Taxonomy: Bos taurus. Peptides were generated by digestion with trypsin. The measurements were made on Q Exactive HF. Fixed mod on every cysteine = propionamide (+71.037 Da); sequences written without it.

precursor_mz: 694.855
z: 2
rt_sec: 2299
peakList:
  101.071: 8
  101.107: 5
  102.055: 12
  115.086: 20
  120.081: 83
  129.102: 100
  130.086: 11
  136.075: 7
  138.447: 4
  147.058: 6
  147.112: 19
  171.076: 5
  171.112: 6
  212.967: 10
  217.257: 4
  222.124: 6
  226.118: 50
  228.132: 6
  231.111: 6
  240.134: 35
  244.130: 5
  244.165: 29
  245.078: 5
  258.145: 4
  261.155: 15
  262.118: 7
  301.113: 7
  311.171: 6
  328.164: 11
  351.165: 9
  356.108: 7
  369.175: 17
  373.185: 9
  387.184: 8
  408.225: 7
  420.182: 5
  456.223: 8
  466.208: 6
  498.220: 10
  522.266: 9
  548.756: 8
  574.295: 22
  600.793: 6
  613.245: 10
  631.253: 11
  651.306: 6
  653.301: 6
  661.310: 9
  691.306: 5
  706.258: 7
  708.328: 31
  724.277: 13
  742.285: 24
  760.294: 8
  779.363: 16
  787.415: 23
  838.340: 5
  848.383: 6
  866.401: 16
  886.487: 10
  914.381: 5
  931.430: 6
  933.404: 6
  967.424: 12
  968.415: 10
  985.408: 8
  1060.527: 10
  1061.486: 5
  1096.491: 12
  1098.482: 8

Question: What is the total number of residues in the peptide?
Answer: Number of residues: 13.

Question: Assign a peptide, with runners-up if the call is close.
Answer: LGGTCVNVGCVPK
Certainty: 99%

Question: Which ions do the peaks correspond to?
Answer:
* 101.11 = imm(K)
* 129.10 = y1-18
* 130.09 = y1-17
* 147.11 = y1
* 171.11 = b2
* 228.13 = b3
* 244.17 = y2
* 311.17 = b4-18
* 574.30 = y5
* 600.79 = y11-18^2
* 787.42 = y7
* 886.49 = y8
* 1060.53 = y9

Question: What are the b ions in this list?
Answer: b2 and b3.